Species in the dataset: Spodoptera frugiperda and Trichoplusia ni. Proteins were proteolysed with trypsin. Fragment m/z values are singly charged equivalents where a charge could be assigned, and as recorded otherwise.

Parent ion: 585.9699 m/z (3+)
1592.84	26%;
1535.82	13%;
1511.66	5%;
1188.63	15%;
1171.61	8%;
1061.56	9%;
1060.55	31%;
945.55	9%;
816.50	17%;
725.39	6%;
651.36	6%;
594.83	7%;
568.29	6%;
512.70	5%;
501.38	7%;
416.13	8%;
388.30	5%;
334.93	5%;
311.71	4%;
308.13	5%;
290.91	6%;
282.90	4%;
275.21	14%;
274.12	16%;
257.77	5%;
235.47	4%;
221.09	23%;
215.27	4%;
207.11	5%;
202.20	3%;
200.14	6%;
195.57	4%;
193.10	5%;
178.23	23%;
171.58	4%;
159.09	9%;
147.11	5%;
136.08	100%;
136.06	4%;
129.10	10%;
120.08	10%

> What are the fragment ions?
147.11 y1 +K; 275.21 y2 +K; 388.30 y3 +L; 501.38 y4 +L; 816.50 y6 +WE; 945.55 y7 +E; 1188.63 y9 +QD; 594.83 y9++; 651.36 y10++ +L; 1535.82 y12 +SF; 1592.84 y13 +G; 221.09 b2 +YG; 308.13 b3 +S; 568.29 b5 +FL; 129.10 y1-H2O; 1171.61 y9-NH3; 193.10 a2; 120.08 imm. F; 136.08 imm. Y; 159.09 imm. W

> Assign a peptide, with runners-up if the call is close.
YGSFLQDEWELLKK
Match probability: 99%